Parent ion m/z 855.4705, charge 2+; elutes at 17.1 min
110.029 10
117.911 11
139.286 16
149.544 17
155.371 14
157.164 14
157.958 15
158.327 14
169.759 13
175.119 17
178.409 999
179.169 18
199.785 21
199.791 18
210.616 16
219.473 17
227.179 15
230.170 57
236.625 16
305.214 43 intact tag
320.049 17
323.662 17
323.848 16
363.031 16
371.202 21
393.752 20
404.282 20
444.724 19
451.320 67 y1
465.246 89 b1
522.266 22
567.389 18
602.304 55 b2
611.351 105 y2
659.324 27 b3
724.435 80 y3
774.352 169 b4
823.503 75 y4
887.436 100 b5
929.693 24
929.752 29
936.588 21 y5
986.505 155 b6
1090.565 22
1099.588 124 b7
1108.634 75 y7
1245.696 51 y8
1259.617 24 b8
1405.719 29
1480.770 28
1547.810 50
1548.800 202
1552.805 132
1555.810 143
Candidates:
1. (tmtpro)-C(cam)HGDIVIC(cam)K(tmtpro) 99%
Chemical formula: C61[13C]14H126N16[15N]4O20S2; Calculated mass: 1708.9250 Da; Mass error: +0.9 ppm; Bond coverage: 8 of 8; Organism: Homo sapiens; Precursor neutral mass: 1708.926 Da; Residues whose order the peaks leave open: none

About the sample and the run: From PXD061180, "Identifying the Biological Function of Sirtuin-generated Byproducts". The sample analysed here came from Homo sapiens. Conditions of this sample: strain: HCT116; material: cell lysate; extract: soluble fraction after 48-58 °C heat gradient; multiplexed treatments: water control, O-acetyl-ADP-ribose, ADP-ribose, nicotinamide, NAD, AMP (1 mM each). The sample was digested using trypsin. MS2 spectra: HCD, acquired on Orbitrap Fusion Lumos.